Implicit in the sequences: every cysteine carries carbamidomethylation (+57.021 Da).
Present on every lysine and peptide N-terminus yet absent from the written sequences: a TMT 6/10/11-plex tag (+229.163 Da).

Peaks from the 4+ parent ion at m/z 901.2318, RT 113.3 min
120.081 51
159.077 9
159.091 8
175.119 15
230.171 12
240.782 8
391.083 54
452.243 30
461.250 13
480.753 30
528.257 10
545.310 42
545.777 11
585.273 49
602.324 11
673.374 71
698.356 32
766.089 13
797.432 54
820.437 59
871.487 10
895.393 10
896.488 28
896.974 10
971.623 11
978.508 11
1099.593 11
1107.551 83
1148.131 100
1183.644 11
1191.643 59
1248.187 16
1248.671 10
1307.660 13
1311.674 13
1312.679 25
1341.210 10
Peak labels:
- 175.119: y1+
- 528.257: y4+
- 585.273: y5+
- 698.356: y6+
- 797.432: y7+
- 896.488: y8+
- 1183.644: y10+
- 1311.674: y12+
- 1099.593: y18++
- 1148.131: y19++
- 1191.643: y20++
- 1248.187: y21++
- 1341.210: y23++
- 545.310: b3+
- 602.324: b4+
- 673.374: b5+
- 820.437: b6+
- 978.508: b8+
- 1107.551: b9+
- 1307.660: b11+
- 896.974: precursor-NH3++++
- 159.077: int(TG)
- 871.487: int(PGMIKD)
- 120.081: imm(F)
- 159.091: imm(W)
- 230.171: cleaved tag
What it could be:
- VTN[Deamidated]GAFTGEISPGMIKDLGATWVVLGHSER (95%)
PTMs: deamidation on N3 | Error: -1.0 ppm | Protein match: Triosephosphate isomerase (Tpi1, P17751) | Protein's organism: Mus musculus | Order not fixed by the main ion series: V1-N3, G13-L18, G19-A20, T21-W22, H27-E29

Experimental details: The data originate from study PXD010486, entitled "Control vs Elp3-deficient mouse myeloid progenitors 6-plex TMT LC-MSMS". This one is from Mus musculus. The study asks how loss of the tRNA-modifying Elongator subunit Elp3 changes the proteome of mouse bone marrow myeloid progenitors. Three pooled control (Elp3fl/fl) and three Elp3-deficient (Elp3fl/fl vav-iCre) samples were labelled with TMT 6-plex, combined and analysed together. Sample details: material: bone marrow myeloid progenitor cells (Lineage- Sca1- Kit+); genotypes mixed: control (Elp3 floxed) and Elp3-deficient (Elp3 floxed vav-iCre), 3 each. The enzyme used for digestion was trypsin. Recorded on Q Exactive.